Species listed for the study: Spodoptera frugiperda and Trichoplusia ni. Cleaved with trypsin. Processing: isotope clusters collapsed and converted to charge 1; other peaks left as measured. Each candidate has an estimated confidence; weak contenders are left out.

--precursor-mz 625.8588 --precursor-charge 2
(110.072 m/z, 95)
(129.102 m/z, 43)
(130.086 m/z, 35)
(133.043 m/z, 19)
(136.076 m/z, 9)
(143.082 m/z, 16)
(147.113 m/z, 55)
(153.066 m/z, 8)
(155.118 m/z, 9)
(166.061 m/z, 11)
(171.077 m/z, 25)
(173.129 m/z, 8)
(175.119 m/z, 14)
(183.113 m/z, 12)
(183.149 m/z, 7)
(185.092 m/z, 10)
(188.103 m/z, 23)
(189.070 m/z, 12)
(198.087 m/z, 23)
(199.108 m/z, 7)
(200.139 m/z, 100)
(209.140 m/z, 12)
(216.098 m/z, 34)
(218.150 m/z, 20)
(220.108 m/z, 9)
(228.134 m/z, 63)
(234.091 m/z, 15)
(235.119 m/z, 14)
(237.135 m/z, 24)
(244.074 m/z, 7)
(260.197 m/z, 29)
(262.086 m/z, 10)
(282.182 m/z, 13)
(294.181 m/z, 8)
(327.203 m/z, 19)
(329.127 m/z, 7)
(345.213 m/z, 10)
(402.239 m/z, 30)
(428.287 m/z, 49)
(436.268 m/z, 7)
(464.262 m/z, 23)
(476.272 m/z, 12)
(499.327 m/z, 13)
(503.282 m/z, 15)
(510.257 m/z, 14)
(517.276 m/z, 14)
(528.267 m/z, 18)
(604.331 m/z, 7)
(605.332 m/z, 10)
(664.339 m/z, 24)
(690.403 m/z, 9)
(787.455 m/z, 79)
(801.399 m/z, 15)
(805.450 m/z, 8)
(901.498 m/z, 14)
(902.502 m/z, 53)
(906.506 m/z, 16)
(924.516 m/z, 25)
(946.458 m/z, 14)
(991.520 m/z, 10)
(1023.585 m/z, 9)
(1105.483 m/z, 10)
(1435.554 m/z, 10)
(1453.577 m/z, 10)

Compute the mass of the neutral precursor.
With 1.00728 as the proton mass, (m/z − 1.00728) × 2 = 1249.703 Da.

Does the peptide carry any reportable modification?
No, none to report.

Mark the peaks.
110.072 = H immonium, 129.102 = y1-H2O, 130.086 = y1-NH3, 147.113 = y1, 199.108 = internal PT, 200.139 = a2, 209.140 = internal VH-CO, 228.134 = b2, 235.119 = internal HP, 237.135 = internal VH, 260.197 = y2, 327.203 = b3, 436.268 = a4, 464.262 = b4, 476.272 = y4, 528.267 = internal PTISE, 690.403 = y6, 787.455 = y7, 906.506 = y8-H2O, 924.516 = y8, 991.520 = b9, 1023.585 = y9

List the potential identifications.
1) NIVHPTISEIK: confident, 99%

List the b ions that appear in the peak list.
b2, b3, b4 and b9.

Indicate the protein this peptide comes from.
Uncharacterized protein LOC118277469 isoform X1 (LOC118277469, A0A9R0EX24, Spodoptera frugiperda), residues 4326 to 4336 (other genes whose proteins hold it: 1).